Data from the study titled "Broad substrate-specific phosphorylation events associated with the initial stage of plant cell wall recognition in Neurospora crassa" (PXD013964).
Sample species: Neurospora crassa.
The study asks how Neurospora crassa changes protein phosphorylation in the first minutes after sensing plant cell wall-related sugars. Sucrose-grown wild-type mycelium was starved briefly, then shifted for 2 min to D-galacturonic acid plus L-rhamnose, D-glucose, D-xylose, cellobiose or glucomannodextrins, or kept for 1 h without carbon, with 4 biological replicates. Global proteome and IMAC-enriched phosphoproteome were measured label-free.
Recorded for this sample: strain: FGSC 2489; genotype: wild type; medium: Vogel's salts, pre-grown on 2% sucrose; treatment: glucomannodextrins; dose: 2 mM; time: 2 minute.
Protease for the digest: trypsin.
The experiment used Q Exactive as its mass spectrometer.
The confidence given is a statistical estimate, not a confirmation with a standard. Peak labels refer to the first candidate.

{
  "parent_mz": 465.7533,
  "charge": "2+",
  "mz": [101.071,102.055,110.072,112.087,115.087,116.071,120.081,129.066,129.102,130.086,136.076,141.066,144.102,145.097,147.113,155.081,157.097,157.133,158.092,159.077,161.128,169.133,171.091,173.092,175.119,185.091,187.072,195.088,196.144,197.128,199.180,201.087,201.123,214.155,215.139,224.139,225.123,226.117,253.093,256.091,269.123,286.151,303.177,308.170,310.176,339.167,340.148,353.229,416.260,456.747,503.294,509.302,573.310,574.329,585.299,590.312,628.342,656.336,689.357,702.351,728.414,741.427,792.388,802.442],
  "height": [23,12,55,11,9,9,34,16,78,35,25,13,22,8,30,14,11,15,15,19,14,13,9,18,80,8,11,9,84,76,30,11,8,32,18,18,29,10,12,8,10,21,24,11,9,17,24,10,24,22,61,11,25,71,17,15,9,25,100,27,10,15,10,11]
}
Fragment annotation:
- y(1)+ +R, 175.119
- y(2)+ +Q, 303.177
- y(3)+ +I, 416.260
- y(4)+ +S, 503.294
- y(5)+ +A, 574.329
- y(6)+ +D, 689.357
- y(7)+ +L, 802.442
- y(1)-NH3+, 158.092
- y(2)-NH3+, 286.151
- b(2)-H2O+, 224.139
- b(2)-NH3+, 225.123
- b(3)-H2O+, 339.167
- b(3)-NH3+, 340.148
- a(1)+, 101.071
- a(2)+, 214.155
- p-H2O++, 456.747
- R-NH3 immonium, 112.087
Potential peptides: {"QLDASIQR": "99%"}
Elemental formula: C38H67N13O14 | Theoretical neutral mass: 929.4930 Da | Mass error: -1.1 ppm | Explained intensity: 38% | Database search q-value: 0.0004 | Source protein: Acetolactate synthase (NCU07982, V5INN6) | Residues: 281-288 | Taxon: Neurospora crassa | Measured neutral mass: 929.492 Da